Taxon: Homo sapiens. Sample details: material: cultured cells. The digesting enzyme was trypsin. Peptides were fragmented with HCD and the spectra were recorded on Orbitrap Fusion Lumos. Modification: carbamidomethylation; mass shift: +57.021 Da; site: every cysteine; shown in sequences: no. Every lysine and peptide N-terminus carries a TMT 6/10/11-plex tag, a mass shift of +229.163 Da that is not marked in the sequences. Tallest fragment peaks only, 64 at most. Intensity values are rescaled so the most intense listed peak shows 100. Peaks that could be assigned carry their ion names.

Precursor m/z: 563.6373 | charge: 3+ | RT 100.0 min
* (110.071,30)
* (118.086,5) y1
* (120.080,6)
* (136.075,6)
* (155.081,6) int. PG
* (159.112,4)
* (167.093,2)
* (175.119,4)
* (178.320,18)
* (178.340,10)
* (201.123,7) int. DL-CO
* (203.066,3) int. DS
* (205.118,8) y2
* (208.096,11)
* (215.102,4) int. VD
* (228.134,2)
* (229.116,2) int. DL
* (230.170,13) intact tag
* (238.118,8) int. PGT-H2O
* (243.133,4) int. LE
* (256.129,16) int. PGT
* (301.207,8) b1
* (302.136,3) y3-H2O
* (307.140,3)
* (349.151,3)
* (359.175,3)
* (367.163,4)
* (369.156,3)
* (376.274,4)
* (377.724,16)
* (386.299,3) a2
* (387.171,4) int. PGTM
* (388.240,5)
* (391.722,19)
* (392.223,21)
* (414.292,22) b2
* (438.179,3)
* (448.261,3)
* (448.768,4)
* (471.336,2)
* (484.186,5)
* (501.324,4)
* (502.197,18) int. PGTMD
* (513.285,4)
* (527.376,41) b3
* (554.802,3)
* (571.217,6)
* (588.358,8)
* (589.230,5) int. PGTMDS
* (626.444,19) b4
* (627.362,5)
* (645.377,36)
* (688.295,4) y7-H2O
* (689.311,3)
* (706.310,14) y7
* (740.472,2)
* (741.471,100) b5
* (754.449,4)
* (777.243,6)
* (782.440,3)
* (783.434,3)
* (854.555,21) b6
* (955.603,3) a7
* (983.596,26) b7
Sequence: AILVDLEPGTMDSV
Estimated probability: 0.99
Other contenders: none close
Modified residues: only the fixed ones
Calculated monoisotopic mass: 1687.8905 Da
Error: -0.3 ppm
Explained intensity: 57%
Backbone bonds with an ion: 9 of 13
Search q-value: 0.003
Cleavage: one end was not made by the enzyme
Residues whose order the peaks leave open: P8-D12